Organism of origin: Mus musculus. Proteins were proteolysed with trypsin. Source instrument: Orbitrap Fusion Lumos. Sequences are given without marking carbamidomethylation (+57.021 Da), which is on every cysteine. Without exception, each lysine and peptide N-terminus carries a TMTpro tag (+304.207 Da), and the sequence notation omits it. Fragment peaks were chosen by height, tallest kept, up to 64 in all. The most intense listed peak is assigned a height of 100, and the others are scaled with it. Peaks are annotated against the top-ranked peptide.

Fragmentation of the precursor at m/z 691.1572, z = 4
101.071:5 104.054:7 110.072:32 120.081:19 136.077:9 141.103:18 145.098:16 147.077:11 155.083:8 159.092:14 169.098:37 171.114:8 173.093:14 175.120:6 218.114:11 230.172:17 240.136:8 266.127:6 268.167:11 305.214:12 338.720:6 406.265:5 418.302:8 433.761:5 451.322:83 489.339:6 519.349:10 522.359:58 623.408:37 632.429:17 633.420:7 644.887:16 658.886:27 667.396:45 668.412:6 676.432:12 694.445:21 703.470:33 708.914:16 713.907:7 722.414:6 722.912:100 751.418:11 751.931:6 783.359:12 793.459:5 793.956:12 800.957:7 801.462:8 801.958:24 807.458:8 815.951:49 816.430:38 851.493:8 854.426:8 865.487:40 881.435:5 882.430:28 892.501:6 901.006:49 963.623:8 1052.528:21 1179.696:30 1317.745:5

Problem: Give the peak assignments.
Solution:
mz,ion
451.32,y1
522.36,y2
623.41,y3
694.45,y4
406.27,b1
519.35,b2
632.43,b3
703.47,b4
963.62,b6
1179.70,b8
658.89,b9++
722.91,b10++
815.95,b11++
865.49,b12++
901.01,b13++
676.43,y4-H2O
338.72,y4-H2O++
713.91,b10-H2O++
892.50,b13-NH3++
141.10,AP-CO internal
145.10,AT-CO internal
155.08,AT-H2O internal
169.10,AP internal
171.11,VA internal
173.09,AT internal
240.14,APA internal
266.13,HQ internal
268.17,VAP internal
101.07,Q immonium
110.07,H immonium
120.08,F immonium
159.09,W immonium
305.21,whole tag

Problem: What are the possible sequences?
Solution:
  TLLALFTDHQWVAPAVATAK (confidence 0.99)